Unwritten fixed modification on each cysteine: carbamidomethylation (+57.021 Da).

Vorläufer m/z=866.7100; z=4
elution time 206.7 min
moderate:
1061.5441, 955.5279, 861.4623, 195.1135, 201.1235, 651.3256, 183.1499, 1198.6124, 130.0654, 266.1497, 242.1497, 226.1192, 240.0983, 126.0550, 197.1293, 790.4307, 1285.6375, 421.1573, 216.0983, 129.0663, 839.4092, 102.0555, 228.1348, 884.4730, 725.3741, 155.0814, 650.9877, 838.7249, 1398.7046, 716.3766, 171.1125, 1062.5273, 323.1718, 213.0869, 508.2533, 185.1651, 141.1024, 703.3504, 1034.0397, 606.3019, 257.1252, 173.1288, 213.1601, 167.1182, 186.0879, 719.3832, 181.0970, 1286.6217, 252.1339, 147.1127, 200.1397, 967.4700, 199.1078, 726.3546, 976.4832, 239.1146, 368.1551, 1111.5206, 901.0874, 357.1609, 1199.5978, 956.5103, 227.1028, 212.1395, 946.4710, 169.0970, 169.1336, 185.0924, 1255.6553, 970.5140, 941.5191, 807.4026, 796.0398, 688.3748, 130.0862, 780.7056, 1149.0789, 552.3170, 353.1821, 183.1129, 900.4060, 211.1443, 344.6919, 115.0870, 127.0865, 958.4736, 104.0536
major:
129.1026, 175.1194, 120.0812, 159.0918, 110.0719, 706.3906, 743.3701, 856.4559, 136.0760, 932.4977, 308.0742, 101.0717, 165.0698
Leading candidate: KVQSDGQIVLVDDWIKLQISHEAAACITGLR
Probability correct: 90%
PTMs: only the fixed ones
Error: -5.3 ppm
Share of listed intensity explained: 31%
Source protein: ATP-dependent RNA helicase A (DHX9, Q08211)
Protein's organism: Homo sapiens
Precursor neutral mass: 3462.811 Da
Assigned peaks: 101.0717 [imm(Q)], 102.0555 [imm(E)], 110.0719 [imm(H)], 159.0918 [imm(W)], 175.1194 [y1], 211.1443 [b2-NH3], 719.3832 [y6], 726.3546 [b7-NH3], 743.3701 [b7], 790.4307 [y7], 839.4092 [b8-NH3], 856.4559 [b8], 861.4623 [y8], 884.4730 [y16²⁺], 932.4977 [y9], 955.5279 [b9], 1061.5441 [y10], 1149.0789 [y20²⁺], 1198.6124 [y11], 1285.6375 [y12], 1398.7046 [y13]

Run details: The sample is from Homo sapiens. Sample details: material: peripheral blood mononuclear cells; treatment: inflammatory stimulation; extract: nuclear proteins; method: Q Exactive LC-MS/MS. Proteins were digested with trypsin. Acquired with HCD fragmentation.